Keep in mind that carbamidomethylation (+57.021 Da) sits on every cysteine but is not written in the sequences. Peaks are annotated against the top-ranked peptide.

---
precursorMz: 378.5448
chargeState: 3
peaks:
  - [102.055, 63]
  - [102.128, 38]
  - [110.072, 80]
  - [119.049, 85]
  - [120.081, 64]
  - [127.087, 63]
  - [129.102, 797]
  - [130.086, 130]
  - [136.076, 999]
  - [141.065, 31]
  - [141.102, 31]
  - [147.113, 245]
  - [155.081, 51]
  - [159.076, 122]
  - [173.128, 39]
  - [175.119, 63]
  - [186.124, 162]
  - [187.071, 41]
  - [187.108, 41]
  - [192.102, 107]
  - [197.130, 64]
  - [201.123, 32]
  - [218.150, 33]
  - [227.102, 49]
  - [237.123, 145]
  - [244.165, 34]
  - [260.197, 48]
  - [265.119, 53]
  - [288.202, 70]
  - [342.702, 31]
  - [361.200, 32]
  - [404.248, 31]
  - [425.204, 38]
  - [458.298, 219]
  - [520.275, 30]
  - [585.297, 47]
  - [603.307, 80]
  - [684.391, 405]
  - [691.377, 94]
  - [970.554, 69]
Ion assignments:
y1	147.113
y2	260.197
y4	458.298
y6	684.391
y6++	342.702
y9	970.554
b2	265.119
y1-H2O	129.102
y1-NH3	130.086
a2	237.123
int TG-H2O	141.065
int TG	159.076
int GK	186.124
int PE	227.102
int PEPT	425.204
Imm-E	102.055
Imm-Y	136.076
Candidates:
* YTGKPEPTIK - almost certain
Mods: none | Molecular formula: C52H84N12O16 | Mass error: -0.2 ppm | Matched intensity: 74% | Backbone bonds with an ion: 6 of 9 | Protein match: Titin isoform X1 (ttn.2, A0AC58GHF7) | Taxon: Danio rerio | Measured neutral mass: 1132.613 Da | Stretches of unproven order: G3-K4, P5-E6, P7-T8

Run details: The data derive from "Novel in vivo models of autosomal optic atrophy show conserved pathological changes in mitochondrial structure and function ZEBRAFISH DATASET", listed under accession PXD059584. This one is from Danio rerio. Experimental condition: material: larval heads. The peptides result from digestion with trypsin. Mass spectrometer: Q Exactive. Where isotope peaks gave a fragment's charge, it was converted to its singly charged m/z.